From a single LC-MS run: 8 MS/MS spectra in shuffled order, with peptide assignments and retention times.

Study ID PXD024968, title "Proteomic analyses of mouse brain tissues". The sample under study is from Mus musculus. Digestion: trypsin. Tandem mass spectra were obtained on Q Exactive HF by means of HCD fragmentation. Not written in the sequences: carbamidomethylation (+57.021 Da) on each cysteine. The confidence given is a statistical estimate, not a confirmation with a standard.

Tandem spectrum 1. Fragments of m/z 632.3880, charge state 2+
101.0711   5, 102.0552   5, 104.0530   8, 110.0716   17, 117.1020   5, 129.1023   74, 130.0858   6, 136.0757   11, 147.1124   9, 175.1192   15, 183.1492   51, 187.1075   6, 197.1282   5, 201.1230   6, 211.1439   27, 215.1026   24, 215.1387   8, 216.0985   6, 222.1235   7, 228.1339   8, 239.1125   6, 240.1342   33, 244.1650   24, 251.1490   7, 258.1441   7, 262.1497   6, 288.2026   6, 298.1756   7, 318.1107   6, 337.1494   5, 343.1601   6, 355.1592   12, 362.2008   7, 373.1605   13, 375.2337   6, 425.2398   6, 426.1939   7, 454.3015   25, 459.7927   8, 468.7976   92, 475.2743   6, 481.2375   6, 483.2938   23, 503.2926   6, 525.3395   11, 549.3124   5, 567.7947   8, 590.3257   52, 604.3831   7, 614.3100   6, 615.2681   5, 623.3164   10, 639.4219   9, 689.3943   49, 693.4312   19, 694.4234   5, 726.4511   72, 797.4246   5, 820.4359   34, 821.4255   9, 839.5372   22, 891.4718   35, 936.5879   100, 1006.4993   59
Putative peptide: VDIPISGKPLPK (confidence 99%)
Peak labels: {"y_9": 936.5879, "y_9^2": 468.7976, "y_1-H2O": 129.1023, "y_7": 726.4511, "internal-ISG-H2O": 240.1342, "y_4": 454.3015, "b_2": 215.1026, "y_2": 244.1650, "internal-PISGK": 483.2938, "y_8": 839.5372, "y_10^2": 525.3395, "y_6": 639.4219, "y_1": 147.1124, "y_9-H2O^2": 459.7927, "internal-PIS": 298.1756, "internal-ISG": 258.1441, "a_2": 187.1075, "y_1-NH3": 130.0858, "b_4": 425.2398}
tR = 40.3 min

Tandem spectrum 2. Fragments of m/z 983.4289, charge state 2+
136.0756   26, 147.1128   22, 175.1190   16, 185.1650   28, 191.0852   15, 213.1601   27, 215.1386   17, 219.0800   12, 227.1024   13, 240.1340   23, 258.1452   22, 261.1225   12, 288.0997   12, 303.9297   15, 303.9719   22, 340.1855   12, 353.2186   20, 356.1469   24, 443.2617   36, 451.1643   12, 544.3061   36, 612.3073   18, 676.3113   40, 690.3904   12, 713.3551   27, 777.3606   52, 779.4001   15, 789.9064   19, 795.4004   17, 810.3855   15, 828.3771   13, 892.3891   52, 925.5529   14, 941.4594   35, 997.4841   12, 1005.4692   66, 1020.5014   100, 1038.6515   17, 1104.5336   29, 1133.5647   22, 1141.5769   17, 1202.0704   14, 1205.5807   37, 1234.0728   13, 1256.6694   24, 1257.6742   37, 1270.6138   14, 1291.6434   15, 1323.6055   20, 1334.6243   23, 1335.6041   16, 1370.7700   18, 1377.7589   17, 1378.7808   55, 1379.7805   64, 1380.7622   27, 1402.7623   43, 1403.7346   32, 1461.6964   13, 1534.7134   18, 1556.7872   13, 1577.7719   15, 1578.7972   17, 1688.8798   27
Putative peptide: SMSYYETVLDTPEM(+15.99)QR (confidence 99%)
Peak labels: {"y_8": 1005.4692, "y_7": 892.3891, "y_6": 777.3606, "y_5": 676.3113, "y_10": 1205.5807, "y_9": 1104.5336, "y_6-CH4SO": 713.3551, "Y immonium": 136.0756, "y_11": 1334.6243, "y_5-CH4SO": 612.3073, "y_1": 175.1190, "a_2": 191.0852, "b_3-H2O": 288.0997, "b_2": 219.0800, "b_4-H2O": 451.1643}
tR = 60.7 min

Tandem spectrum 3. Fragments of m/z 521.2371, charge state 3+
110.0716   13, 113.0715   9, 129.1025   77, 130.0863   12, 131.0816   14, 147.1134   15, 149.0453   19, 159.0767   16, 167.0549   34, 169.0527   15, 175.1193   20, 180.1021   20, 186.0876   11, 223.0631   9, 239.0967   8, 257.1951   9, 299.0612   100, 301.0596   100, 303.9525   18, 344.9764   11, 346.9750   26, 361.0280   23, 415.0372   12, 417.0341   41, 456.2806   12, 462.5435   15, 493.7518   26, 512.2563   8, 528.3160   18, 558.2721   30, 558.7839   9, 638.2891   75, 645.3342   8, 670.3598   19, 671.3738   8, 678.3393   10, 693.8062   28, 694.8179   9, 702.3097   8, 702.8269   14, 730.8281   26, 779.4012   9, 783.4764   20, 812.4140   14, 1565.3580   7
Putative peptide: TGQCECRPNVQGR (confidence 99%)
Peak labels: {"y_10^2": 638.2891, "y_9^2": 558.2721, "y_11-NH3^2": 693.8062, "y_8^2": 493.7518, "y_12^2": 730.8281, "y_1": 175.1193, "y_6": 670.3598, "b_2": 159.0767, "a_2": 131.0816}
tR = 12.0 min

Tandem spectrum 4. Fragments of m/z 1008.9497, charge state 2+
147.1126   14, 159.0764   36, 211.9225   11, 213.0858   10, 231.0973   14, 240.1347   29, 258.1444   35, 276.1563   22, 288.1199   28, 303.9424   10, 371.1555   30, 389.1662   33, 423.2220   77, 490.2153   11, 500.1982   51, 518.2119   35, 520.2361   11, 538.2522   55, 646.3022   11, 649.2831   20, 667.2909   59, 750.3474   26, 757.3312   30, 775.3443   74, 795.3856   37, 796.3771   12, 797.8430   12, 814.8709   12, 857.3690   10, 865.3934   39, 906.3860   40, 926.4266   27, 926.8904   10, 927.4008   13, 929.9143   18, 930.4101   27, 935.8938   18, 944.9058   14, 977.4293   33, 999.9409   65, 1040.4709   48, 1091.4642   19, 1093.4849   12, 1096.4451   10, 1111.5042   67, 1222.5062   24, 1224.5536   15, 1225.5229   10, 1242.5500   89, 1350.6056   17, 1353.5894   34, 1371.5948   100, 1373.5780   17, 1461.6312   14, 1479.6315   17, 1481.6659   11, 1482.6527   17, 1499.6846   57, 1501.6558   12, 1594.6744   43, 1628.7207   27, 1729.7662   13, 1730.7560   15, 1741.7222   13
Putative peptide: SAETEKEMANMKEDFEK (confidence 99%)
Peak labels: {"y_11": 1371.5948, "y_10": 1242.5500, "y_3": 423.2220, "b_7": 775.3443, "y_9": 1111.5042, "parent-H2O^2": 999.9409, "y_5": 667.2909, "y_12": 1499.6846, "y_4": 538.2522, "b_5-H2O": 500.1982, "y_8": 1040.4709, "b_14": 1594.6744, "b_8": 906.3860, "y_14^2": 865.3934, "y_6": 795.3856, "b_2": 159.0764, "y_2-H2O": 258.1444, "b_5": 518.2119, "y_11-H2O": 1353.5894, "b_9": 977.4293, "b_4": 389.1662, "b_4-H2O": 371.1555, "b_7-H2O": 757.3312, "b_3": 288.1199, "y_15^2+i": 930.4101, "y_7": 926.4266, "y_13": 1628.7207, "y_12^2": 750.3474, "b_11": 1222.5062, "y_2": 276.1563, "y_5-H2O": 649.2831, "b_10": 1091.4642, "b_16^2": 935.8938, "y_15^2": 929.9143, "y_12-NH3": 1482.6527, "b_13": 1479.6315, "b_12": 1350.6056, "y_10-H2O": 1224.5536, "y_14+i": 1730.7560, "y_1": 147.1126, "b_13-H2O": 1461.6312, "internal-ET": 231.0973, "y_14": 1729.7662, "b_15": 1741.7222, "y_9-H2O": 1093.4849, "b_14^2": 797.8430, "y_13^2": 814.8709, "b_6": 646.3022, "a_5": 490.2153, "y_4-H2O": 520.2361, "y_12-H2O": 1481.6659, "y_10-NH3": 1225.5229, "internal-ET-H2O": 213.0858, "b_16-H2O^2": 926.8904}
tR = 34.8 min

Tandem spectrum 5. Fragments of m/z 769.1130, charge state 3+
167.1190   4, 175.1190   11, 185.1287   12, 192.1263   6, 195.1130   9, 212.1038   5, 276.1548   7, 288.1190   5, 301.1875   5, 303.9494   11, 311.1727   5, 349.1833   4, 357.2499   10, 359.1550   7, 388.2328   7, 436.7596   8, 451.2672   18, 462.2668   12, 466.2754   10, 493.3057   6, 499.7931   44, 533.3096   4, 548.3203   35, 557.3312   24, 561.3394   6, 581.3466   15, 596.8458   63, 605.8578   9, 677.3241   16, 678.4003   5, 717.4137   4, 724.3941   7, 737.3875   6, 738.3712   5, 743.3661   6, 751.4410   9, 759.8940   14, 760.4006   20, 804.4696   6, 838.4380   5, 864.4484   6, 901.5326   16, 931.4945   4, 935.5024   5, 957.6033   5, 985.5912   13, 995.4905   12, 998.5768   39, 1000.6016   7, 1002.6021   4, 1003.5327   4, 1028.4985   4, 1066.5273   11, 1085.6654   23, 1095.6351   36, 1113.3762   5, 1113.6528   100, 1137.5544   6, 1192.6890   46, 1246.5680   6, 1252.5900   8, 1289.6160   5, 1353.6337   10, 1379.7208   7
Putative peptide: RKPQAPPPLQPPPPPLQPPPR (confidence 99%)
Peak labels: {"b_10": 1113.6528, "y_11^2": 596.8458, "y_11": 1192.6890, "y_9^2": 499.7931, "y_9": 998.5768, "y_10": 1095.6351, "y_10^2": 548.3203, "b_10^2": 557.3312, "a_10": 1085.6654, "y_8^2": 451.2672, "y_8": 901.5326, "b_5": 581.3466, "b_9": 985.5912, "y_1": 175.1190, "y_4": 466.2754, "b_11^2": 605.8578, "internal-PP": 195.1130, "b_14^2": 751.4410, "b_8^2": 436.7596, "b_7^2": 388.2328, "y_7": 804.4696, "b_9^2": 493.3057, "b_6": 678.4003, "a_9": 957.6033, "internal-PP-CO": 167.1190, "y_13^2": 717.4137, "internal-PPPLQ": 533.3096}
tR = 40.7 min

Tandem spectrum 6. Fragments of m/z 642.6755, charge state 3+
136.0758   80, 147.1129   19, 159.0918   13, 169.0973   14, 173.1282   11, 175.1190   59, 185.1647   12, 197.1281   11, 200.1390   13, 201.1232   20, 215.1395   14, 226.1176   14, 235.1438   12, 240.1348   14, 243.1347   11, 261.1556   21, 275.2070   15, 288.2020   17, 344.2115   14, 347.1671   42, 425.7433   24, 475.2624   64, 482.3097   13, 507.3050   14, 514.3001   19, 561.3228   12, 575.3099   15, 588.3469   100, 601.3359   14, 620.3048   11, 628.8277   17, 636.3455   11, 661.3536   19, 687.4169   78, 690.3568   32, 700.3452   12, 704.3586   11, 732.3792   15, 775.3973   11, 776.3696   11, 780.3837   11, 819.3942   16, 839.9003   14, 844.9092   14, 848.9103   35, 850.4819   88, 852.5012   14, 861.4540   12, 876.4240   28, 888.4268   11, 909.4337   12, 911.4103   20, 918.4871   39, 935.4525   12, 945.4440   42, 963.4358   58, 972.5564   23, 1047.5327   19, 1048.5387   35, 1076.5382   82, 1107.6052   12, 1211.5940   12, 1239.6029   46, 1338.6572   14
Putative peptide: RLGFSEEGSLYVLKGDR (confidence 99%)
Peak labels: {"y_5": 588.3469, "y_7": 850.4819, "b_10": 1076.5382, "Y immonium": 136.0758, "y_6": 687.4169, "y_4": 475.2624, "y_1": 175.1190, "b_11": 1239.6029, "y_3": 347.1671, "b_9-H2O": 945.4440, "a_10": 1048.5387, "b_6": 690.3568, "b_8": 876.4240, "y_7^2": 425.7433, "internal-SL": 201.1232, "b_7": 819.3942, "b_12": 1338.6572, "y_6^2": 344.2115, "b_11^2": 620.3048, "internal-SL-CO": 173.1282}
tR = 49.1 min

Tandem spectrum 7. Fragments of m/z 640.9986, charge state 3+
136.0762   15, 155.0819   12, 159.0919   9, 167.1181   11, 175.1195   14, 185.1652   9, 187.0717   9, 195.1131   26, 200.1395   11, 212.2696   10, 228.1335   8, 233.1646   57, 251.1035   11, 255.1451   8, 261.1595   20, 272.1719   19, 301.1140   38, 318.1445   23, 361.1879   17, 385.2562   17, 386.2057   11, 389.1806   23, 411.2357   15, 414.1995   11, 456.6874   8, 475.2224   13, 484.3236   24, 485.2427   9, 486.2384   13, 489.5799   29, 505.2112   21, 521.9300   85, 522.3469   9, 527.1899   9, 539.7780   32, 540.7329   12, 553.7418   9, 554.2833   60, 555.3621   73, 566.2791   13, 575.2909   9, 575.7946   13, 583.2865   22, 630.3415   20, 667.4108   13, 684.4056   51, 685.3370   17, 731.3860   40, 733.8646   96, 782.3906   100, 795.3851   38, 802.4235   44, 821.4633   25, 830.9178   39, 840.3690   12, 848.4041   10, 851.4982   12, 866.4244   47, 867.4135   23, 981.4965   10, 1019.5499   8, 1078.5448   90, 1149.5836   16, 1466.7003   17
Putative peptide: FLPPPGYAPCHEAVLPR (confidence 99%)
Peak labels: {"y_14^2": 782.3906, "y_13^2": 733.8646, "y_9": 1078.5448, "y_14^3": 521.9300, "y_5": 555.3621, "y_15^3": 554.2833, "a_2": 233.1646, "y_6": 684.4056, "y_15^2": 830.9178, "y_9^2": 539.7780, "internal-PP": 195.1131, "y_7": 821.4633, "y_4": 484.3236, "internal-PGYA": 389.1806, "internal-PGY": 318.1445, "internal-PPPGYA": 583.2865, "b_2": 261.1595, "y_2": 272.1719, "y_12^2": 685.3370, "y_3": 385.2562, "y_10": 1149.5836, "y_7^2": 411.2357, "Y immonium": 136.0762, "y_1": 175.1195, "internal-PPGYA": 486.2384, "y_10^2+i": 575.7946, "internal-PG": 155.0819, "internal-PP-CO": 167.1181, "y_8": 981.4965, "y_10^2": 575.2909, "y_2-NH3": 255.1451}
tR = 50.8 min

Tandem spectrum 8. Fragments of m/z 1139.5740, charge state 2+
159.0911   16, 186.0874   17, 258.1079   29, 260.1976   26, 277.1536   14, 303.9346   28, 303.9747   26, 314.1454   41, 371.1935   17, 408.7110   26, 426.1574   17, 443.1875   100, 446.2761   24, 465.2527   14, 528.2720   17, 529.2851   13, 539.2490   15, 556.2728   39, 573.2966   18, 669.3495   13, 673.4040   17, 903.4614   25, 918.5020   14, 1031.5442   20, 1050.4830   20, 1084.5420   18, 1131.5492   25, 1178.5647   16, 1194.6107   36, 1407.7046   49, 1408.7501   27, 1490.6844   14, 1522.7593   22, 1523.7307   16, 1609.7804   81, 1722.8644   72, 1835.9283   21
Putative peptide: NAQEILSDNVYKDDLNWLK (confidence 99%)
Peak labels: {"b_4": 443.1875, "y_13": 1609.7804, "y_14": 1722.8644, "y_11": 1407.7046, "b_3": 314.1454, "b_5": 556.2728, "y_9": 1194.6107, "internal-QE": 258.1079, "y_2": 260.1976, "y_7": 903.4614, "y_3": 446.2761, "y_12": 1522.7593, "y_15": 1835.9283, "y_8": 1031.5442, "b_10": 1084.5420, "b_4-NH3": 426.1574, "b_2": 186.0874, "internal-QEI": 371.1935, "y_5": 673.4040, "W immonium": 159.0911, "b_5-NH3": 539.2490, "b_13": 1490.6844, "b_6": 669.3495}
tR = 74.3 min